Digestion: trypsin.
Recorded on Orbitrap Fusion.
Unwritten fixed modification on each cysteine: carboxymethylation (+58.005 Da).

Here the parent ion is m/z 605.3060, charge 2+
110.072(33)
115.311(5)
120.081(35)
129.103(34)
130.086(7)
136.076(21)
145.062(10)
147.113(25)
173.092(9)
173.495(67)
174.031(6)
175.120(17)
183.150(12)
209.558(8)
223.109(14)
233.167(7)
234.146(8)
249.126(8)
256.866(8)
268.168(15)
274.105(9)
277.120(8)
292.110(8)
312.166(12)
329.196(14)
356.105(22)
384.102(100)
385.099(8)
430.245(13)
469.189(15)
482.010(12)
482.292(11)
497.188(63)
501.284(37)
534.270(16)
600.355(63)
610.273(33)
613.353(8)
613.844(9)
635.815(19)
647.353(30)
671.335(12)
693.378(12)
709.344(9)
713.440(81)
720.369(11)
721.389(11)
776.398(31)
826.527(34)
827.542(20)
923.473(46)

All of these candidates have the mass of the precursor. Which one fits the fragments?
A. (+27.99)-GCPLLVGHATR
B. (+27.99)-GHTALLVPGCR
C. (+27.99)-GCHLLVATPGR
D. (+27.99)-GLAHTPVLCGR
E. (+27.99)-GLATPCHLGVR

Answer: C, (+27.99)-GCHLLVATPGR.

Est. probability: 90%
Annotation:
* 110.072 = imm(H)
* 173.092 = internal AT
* 175.120 = y1
* 312.166 = y3-NH3
* 329.196 = y3
* 356.105 = a3
* 384.102 = b3
* 430.245 = y4
* 469.189 = a4
* 482.292 = y9++
* 497.188 = b4
* 501.284 = y5
* 600.355 = y6
* 610.273 = b5
* 709.344 = b6
* 713.440 = y7
* 826.527 = y8